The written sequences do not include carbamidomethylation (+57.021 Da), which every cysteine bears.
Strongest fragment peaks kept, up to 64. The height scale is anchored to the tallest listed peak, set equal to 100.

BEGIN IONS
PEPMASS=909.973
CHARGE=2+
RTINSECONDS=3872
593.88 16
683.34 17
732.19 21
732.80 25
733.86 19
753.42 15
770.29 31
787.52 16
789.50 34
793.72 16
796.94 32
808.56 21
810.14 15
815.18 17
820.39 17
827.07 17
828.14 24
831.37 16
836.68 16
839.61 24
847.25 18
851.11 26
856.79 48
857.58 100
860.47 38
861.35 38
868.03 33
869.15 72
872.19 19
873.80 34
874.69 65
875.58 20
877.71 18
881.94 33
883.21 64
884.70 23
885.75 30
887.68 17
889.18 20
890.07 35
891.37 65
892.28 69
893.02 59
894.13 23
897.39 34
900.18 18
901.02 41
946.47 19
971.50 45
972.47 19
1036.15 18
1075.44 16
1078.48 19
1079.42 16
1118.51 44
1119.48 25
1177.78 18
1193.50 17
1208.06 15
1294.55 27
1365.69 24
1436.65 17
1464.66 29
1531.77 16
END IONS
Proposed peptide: GLLVAATDCEPQYIIR (probable, 90%)
Modifications: only the fixed ones; Formula: C80H131N21O25S; Theoretical neutral mass: 1817.9346 Da; Order taken from the database: L2-V4, C9-E10, P11-I14, I15-R16
Matched peaks: prec-H2O++ at 901.02, y6 at 789.50, y15++ at 881.94, y10 at 1294.55, y11 at 1365.69, y8 at 1078.48, y11++ at 683.34, y9 at 1193.50, y12 at 1436.65, y8 isotope at 1079.42, b14 at 1531.77

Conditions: Cleavage enzyme: trypsin. MS2 fragmentation method: CID. Expect fragment mass errors of up to 0.5 m/z.